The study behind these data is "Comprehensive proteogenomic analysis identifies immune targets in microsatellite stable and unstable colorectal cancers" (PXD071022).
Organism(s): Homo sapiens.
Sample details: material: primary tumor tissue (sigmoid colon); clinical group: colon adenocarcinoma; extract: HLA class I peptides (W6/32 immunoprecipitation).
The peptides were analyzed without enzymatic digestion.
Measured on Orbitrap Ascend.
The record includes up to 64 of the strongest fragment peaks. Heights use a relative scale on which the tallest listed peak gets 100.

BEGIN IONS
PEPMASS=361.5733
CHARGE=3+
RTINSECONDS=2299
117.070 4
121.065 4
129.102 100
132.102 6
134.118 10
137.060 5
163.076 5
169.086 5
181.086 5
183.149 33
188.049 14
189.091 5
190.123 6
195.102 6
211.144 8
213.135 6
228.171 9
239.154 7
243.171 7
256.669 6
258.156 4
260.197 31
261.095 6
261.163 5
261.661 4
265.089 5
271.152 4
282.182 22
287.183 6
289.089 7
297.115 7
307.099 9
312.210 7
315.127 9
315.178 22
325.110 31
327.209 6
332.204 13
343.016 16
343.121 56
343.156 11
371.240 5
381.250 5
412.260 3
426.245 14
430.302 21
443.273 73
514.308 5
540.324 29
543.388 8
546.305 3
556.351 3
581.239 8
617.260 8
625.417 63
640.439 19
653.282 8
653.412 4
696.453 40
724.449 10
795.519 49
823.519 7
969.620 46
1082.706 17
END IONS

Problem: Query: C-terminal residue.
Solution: L/I (leucine or isoleucine).

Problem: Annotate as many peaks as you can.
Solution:
132.102  y1
213.135  b4-H2O^2+
243.171  y2-NH3
258.156  b2
260.197  y2
261.661  b5-H2O^2+
282.182  int. PIA
287.183  a3
312.210  y6-NH3^2+
315.178  b3
327.209  b6^2+
381.250  int. PIAV
412.260  b8^2+
426.245  b4-NH3
430.302  y4
443.273  b4
540.324  b5
543.388  y5
625.417  a6
640.439  y6
653.412  b6
696.453  a7
724.449  b7
795.519  a8
823.519  b8
1082.706  parent

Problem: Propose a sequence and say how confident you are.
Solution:
#1 RTGKPIAVKL (0.99)

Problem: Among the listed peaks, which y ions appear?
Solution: y1, y2, y4, y5 and y6.

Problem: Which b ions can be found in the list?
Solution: b2, b3, b4, b5, b6, b7 and b8.